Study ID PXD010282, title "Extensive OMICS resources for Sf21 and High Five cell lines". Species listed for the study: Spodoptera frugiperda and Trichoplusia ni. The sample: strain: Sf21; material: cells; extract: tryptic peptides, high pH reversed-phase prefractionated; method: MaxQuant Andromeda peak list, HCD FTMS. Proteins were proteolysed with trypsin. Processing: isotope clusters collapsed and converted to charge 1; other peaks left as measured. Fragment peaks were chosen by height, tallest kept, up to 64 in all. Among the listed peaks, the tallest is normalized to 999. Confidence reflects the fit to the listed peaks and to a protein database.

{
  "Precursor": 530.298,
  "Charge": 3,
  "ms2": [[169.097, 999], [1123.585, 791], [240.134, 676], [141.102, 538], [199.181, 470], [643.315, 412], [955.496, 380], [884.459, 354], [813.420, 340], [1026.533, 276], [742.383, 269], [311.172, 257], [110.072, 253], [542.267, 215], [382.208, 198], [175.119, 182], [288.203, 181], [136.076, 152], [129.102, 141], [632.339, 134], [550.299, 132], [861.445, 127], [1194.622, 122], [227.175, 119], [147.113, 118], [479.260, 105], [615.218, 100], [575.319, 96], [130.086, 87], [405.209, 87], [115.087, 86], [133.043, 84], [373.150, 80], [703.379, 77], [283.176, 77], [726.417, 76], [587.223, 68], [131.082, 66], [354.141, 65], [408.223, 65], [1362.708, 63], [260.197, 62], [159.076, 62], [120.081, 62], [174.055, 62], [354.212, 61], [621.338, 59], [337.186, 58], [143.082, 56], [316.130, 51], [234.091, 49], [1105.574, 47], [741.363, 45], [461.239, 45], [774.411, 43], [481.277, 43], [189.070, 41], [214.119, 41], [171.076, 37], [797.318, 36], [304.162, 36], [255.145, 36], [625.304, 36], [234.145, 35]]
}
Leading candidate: ILPAAPAAAAVTHTER - 99%
PTMs: none
Calculated mass: 1587.8733 Da
Matched intensity: 74%
Bonds covered: 13 of 15
Specificity: one end was not made by the enzyme
Stretches of unproven order: P3-A4
Fragment assignments: immonium H 110.072, int AA-CO 115.087, int PA-CO 141.102, int AA 143.082, int PA 169.097, y1 175.119, a2 199.181, int AAA 214.119, b2 227.175, int PAA 240.134, y2 304.162, int AAPA 311.172, int PAAP 337.186, int PAAAA 382.208, y3 405.209, int PAAPA 408.223, int PAAPAA 479.260, int PAAAAV 481.277, y4 542.267, y5-H2O 625.304, y5 643.315, y6 742.383, y7 813.420, y8 884.459, y9 955.496, y10 1026.533, y11-H2O 1105.574, y11 1123.585, y12 1194.622, y14 1362.708